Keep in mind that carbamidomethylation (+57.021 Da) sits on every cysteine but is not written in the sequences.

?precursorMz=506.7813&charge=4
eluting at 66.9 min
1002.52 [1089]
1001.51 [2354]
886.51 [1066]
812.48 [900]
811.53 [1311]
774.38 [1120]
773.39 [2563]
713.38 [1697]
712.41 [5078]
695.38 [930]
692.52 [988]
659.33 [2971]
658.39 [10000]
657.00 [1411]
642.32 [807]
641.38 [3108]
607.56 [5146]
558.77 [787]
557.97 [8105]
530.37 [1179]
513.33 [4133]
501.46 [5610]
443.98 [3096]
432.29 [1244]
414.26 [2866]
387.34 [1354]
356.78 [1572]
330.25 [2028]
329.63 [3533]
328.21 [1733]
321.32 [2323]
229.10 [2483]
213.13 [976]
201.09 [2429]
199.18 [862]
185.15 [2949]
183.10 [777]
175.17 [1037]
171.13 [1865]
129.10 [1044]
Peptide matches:
1. KGEVVQAVVLDIDPEKER: firm
Precursor mass error: +0.6 ppm
Cleavages seen: 12 of 17
Measured neutral mass: 2023.096 Da
Residues the ladder does not order: K1-V4, P14-E15, K16-E17
Peak assignments: 175.17 is y1, 321.32 is b6^2, 329.63 is y5^2, 356.78 is b7^2, 387.34 is y6^2, 414.26 is b4, 432.29 is y3, 443.98 is y7^2, 501.46 is y8^2, 513.33 is b5, 557.97 is y9^2, 607.56 is y10^2, 641.38 is b6, 642.32 is b6 isotope, 657.00 is y11^2, 658.39 is y5, 659.33 is y5 isotope, 692.52 is y12^2, 695.38 is b7-NH3, 712.41 is b7, 713.38 is b7 isotope, 773.39 is y6, 774.38 is y6 isotope, 811.53 is b8, 886.51 is y7, 1001.51 is y8, 1002.52 is y8 isotope

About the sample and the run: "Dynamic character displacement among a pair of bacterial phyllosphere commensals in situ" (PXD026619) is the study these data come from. The study covers Rhizobium sp. Leaf68 and Sphingomonas sp. Leaf257. Peptides were produced with trypsin as the protease. The instrument in this experiment was Orbitrap Fusion; ions were fragmented by HCD. The fragment scans are low resolution (about ±0.5 m/z).